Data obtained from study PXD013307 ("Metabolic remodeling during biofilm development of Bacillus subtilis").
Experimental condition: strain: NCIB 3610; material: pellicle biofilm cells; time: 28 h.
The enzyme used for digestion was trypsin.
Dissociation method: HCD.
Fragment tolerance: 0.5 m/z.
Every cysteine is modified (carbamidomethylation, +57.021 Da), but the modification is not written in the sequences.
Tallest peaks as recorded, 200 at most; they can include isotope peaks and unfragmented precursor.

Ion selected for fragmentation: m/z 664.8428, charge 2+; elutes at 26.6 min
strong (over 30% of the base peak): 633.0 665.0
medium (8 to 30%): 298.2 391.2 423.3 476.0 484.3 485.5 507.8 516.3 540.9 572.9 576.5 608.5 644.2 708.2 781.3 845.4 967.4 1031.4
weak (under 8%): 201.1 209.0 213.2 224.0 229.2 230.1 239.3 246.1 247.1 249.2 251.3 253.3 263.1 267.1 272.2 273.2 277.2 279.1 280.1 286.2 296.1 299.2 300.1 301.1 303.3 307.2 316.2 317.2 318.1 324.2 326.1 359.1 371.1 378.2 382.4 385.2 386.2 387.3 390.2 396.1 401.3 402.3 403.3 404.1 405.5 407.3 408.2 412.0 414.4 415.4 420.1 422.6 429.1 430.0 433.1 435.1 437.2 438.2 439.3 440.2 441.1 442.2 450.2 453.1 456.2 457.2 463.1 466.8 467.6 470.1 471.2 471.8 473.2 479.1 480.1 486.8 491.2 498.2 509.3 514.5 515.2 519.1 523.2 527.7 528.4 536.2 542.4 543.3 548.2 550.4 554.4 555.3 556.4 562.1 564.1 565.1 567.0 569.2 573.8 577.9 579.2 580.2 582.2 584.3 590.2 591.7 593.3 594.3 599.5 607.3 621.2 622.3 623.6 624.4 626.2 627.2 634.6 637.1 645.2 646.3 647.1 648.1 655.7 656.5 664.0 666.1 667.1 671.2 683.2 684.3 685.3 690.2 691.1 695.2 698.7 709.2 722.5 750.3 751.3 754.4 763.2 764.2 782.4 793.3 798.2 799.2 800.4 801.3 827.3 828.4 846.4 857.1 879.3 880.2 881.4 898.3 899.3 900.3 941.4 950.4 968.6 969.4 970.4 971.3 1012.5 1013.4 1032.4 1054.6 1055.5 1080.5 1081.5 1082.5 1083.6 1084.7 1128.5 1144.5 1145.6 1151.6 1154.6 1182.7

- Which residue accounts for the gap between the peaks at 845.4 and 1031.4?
  Observed 186.0, residue mass 186.1, matched to tryptophan (W).

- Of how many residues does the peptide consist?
  Number of residues: 10.

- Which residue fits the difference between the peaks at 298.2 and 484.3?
  Spacing 186.1 -> tryptophan (W), residue mass 186.1.

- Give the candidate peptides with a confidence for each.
  LALWHEEM[+15.9949]KR, high

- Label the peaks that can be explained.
  423.3,y6^2
845.4,y6
516.3,y7^2
708.2,y5
298.2,b3
484.3,b4
572.9,y8^2
608.5,y9^2
1031.4,y7
579.2,y4
846.4,y6 M+1
450.2,y3
303.3,y2
1032.4,y7 M+1
655.7,precursor-18^2
456.2,a4
709.2,y5 M+1
750.3,b6
580.2,y4 M+1
751.3,b6 M+1

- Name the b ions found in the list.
  b3, b4 and b6.

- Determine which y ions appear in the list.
  y2, y3, y4, y5, y6, y7, y8 and y9.

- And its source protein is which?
  Adenylosuccinate lyase (purB, P12047), residues 154 to 163.